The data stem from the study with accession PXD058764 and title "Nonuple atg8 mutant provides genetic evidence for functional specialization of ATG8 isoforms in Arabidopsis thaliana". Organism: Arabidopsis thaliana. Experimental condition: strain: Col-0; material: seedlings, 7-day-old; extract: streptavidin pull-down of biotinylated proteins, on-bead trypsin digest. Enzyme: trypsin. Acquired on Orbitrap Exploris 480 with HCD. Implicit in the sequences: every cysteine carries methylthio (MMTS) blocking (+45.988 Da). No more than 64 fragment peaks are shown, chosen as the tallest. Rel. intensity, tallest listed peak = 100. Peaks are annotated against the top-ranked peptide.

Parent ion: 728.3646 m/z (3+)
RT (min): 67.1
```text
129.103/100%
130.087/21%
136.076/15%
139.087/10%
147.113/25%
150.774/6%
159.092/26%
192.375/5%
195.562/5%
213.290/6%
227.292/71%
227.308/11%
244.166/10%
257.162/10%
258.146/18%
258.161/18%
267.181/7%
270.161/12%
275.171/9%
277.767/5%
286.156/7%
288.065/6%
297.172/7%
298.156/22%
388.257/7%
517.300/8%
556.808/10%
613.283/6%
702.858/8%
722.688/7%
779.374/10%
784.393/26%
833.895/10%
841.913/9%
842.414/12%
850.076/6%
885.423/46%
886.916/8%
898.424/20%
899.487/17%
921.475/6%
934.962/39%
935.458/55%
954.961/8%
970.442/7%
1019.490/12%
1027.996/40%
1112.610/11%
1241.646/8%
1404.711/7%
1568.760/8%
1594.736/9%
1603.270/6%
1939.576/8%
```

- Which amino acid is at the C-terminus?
  The residue is lysine (K).

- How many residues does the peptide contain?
  Length: 18 residues.

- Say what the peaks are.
  147.113  y(1) +K
275.171  y(2) +Q
388.257  y(3) +L
517.300  y(4) +E
899.487  y(8)
1112.610  y(10) +GR
556.808  y(10)^2
1241.646  y(11) +E
1404.711  y(12) +Y
702.858  y(12)^2
784.393  y(13)^2 +Y
841.913  y(14)^2 +D
885.423  y(15)^2 +S
934.962  y(16)^2 +V
1027.996  y(17)^2 +W
779.374  b(6)
833.895  b(14)^2
898.424  b(15)^2 +E
954.961  b(16)^2 +L
129.103  y(1)-H2O
130.087  y(1)-NH3
257.162  y(2)-H2O
258.146  y(2)-NH3
1019.490  y(17)-NH3^2
297.172  b(2)-H2O
298.156  b(2)-NH3
722.688  parent-NH3^3
258.161  internal WV-CO
286.156  internal WV
136.076  Imm-Y
159.092  Imm-W
842.414  y(14)^2 isotope
935.458  y(16)^2 isotope

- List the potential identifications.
  KWVSDYYEGRPGLDELQK
Conf.: 0.99

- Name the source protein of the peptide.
  Emb|CAB41546.1| (Q9FKR4), residues 182 to 199; the same sequence is also encoded elsewhere (other genes: 5).